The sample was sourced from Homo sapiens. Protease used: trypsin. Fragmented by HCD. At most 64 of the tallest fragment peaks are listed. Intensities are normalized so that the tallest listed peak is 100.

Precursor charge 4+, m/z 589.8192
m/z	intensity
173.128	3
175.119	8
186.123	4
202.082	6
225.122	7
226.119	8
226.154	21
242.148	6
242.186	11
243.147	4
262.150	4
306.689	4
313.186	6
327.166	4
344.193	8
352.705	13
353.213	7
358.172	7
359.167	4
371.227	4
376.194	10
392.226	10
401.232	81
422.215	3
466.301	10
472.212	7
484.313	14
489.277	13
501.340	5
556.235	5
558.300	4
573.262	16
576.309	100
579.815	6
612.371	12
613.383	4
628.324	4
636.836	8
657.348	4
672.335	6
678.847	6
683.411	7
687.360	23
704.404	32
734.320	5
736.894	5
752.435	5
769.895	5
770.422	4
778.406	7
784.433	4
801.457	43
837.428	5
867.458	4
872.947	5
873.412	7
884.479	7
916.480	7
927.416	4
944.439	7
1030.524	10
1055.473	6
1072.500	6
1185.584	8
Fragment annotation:
576.309  y5
401.232  y7^2+
801.457  y7
704.404  y6
687.360  y12^2+
226.154  PK internal
484.313  b4
489.277  y4
352.705  y6^2+
612.371  b5
242.186  LK internal
466.301  b4-18
376.194  y3
392.226  y7-18^2+
1030.524  y9
636.836  y11^2+
175.119  y1
344.193  y6-17^2+
778.406  b14^2+
916.480  y8
472.212  NKND internal
225.122  b2-18
358.172  KND internal
683.411  b6
884.479  b8
579.815  y10^2+
242.148  LQ internal
313.186  LQA internal
678.847  y12-17^2+
202.082  SN internal
769.895  b14-17^2+
872.947  y16^2+
837.428  y15^2+
736.894  y13^2+
752.435  b7-18
371.227  b3
628.324  y11-17^2+
243.147  NK internal
359.167  y3-17
306.689  b5^2+
867.458  b8-17
558.300  y5-18
262.150  y2
784.433  y7-17
Top candidate: [Acetyl]-SLKLQASNVTNKNDPKSINSR (confident)
Formula: C98H170N32O35; Mass error: -1.2 ppm; Matched intensity: 83%; Cleavages seen: 17 of 20; Precursor neutral mass: 2355.248 Da; Order not fixed by the main ion series: S1-K3, S7-N8